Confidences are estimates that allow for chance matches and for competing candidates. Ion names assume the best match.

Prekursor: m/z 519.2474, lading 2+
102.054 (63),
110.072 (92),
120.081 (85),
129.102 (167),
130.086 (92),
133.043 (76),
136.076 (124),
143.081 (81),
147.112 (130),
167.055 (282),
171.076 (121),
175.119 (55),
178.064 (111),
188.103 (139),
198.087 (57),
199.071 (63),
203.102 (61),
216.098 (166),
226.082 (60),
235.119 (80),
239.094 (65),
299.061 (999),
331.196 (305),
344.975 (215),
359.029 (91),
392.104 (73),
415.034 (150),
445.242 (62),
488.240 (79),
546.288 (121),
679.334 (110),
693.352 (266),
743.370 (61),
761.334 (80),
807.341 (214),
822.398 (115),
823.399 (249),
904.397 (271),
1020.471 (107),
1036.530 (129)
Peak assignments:
| m/z | ion |
|---|---|
| 147.112 | y1 +K |
| 331.196 | y3 +PS |
| 445.242 | y4 +N |
| 546.288 | y5 +T |
| 693.352 | y6 +F |
| 822.398 | y7 +E |
| 216.098 | b2 +NT |
| 129.102 | y1-18 |
| 130.086 | y1-17 |
| 198.087 | b2-18 |
| 199.071 | b2-17 |
| 188.103 | a2 |
| 102.054 | imm E |
| 120.081 | imm F |
Likeliest peptide: NTEFTNPSK
Certainty: 0.99
Modifications: none
Chemical formula: C44H68N12O17
Mass error: -2.2 ppm
Share of listed intensity explained: 31%
Cleavages seen: 6 of 8
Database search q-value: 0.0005
Neutral mass: 1036.480 Da
Order not shown by the fragments: N1-T2, P7-S8

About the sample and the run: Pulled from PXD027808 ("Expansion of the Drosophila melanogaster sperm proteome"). The sample analysed here came from Drosophila melanogaster. Sample details: strain: w1118; material: sperm from seminal vesicles; time: 7 days old; medium: cornmeal medium. Digest: trypsin. Instrument used: Q Exactive.